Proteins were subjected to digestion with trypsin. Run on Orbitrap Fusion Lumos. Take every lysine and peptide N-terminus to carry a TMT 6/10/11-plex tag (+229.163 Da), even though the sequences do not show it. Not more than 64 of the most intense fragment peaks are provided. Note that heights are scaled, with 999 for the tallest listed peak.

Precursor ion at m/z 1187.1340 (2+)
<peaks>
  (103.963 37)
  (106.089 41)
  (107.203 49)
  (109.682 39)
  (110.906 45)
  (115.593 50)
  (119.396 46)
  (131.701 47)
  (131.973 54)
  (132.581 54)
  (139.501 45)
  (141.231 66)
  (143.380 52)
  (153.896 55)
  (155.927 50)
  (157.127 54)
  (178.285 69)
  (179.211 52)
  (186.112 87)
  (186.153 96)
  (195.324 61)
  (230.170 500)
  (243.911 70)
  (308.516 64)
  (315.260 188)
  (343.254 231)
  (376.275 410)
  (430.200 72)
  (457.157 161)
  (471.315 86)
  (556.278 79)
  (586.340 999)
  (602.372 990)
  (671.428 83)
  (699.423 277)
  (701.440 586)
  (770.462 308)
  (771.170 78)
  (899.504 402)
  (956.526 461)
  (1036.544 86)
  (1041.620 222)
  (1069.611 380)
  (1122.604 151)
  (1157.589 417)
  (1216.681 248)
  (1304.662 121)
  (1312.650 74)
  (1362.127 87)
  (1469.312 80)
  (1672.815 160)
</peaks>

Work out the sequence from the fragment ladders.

For precursor m/z 1187.1340 and charge 2+: neutral mass 2372.253 Da.

We read the y series from the C-terminus, starting from water plus a proton (19.018):
y1 376.275: +357.257 = K(+229.16)
y3 602.372: +226.097 = possibly E + P (order not shown)
y4 701.440: +99.068 = V
y ion 1157.589: +456.149 = an unassigned stretch
y ion 1304.662: +147.073 = F
From the last y ion to the whole peptide (MH+): 1068.60 = an unassigned stretch

We read the b series from the N-terminus, starting from a proton (1.007):
b1 343.254: +342.247 = L/I with the terminal +229.16
b2 471.315: +128.061 = Q
b3 586.340: +115.025 = D
b4 699.423: +113.083 = L/I
b5 770.462: +71.039 = A
b6 899.504: +129.042 = E
b7 956.526: +57.022 = G
b8 1069.611: +113.085 = L/I
b9 1216.681: +147.070 = F
b ion 1672.815: +456.134 = an unassigned stretch

The steps fix LQDLAEGLF[gap 456.134]V[gap 226.097]K, where a mass stands for residues that they leave open. Leu and Ile weigh the same, so both are written L.

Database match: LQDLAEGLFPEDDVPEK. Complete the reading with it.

456.134 Da is PEDD, whose residues add up to 456.149.
226.097 Da is PE, whose residues add up to 226.095.
Total: 2372.252 Da calculated, 2372.253 Da from the precursor.

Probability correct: 0.99
Fragment matches:
230.17: cleaved tag
315.26: a1
343.25: b1
376.28: y1
457.16: PEDD internal
471.32: b2
586.34: b3
602.37: y3
671.43: a4
699.42: b4
701.44: y4
770.46: b5
899.50: b6
956.53: b7
1041.62: a8
1069.61: b8
1157.59: y8
1216.68: b9
1304.66: y9
1672.82: b13